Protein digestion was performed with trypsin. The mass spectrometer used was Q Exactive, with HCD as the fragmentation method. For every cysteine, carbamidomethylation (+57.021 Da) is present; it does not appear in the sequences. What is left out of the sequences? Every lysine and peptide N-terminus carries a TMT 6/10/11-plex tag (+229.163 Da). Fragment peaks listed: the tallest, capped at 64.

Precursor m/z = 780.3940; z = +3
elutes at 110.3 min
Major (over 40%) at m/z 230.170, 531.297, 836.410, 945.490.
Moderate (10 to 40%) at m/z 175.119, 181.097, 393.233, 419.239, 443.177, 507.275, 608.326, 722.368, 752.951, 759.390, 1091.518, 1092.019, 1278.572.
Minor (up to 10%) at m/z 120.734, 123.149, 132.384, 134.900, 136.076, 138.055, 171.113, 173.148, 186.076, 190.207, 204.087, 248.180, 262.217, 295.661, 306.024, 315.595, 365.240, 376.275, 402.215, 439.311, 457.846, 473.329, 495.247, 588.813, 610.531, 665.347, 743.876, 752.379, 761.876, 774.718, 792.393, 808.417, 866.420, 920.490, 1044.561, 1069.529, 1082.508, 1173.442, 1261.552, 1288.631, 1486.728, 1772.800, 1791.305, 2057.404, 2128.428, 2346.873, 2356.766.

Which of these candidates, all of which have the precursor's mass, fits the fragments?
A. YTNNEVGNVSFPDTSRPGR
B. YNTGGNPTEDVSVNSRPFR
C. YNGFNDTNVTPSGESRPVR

B
Matches among the b and y ions: 5 for A, 13 for B and 3 for C.

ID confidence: very strong
Peak assignments: Y immonium 136.076, y1 175.119, tag ion 230.170, a1 365.240, b1 393.233, y3-NH3 402.215, y3 419.239, internal-PTED 443.177, b2 507.275, y9 2+ 531.297, y10 2+ 588.813, b3 608.326, b4 665.347, b5 722.368, y13-NH3 2+ 743.876, y13 2+ 752.379, y6-NH3 759.390, parent-NH3 3+ 774.718, a6 808.417, b6 836.410, y16 2+ 866.420, y8-NH3 945.490, y9-NH3 1044.561, b10-NH3 1261.552, b10 1278.572, y11-NH3 1288.631, y13-NH3 1486.728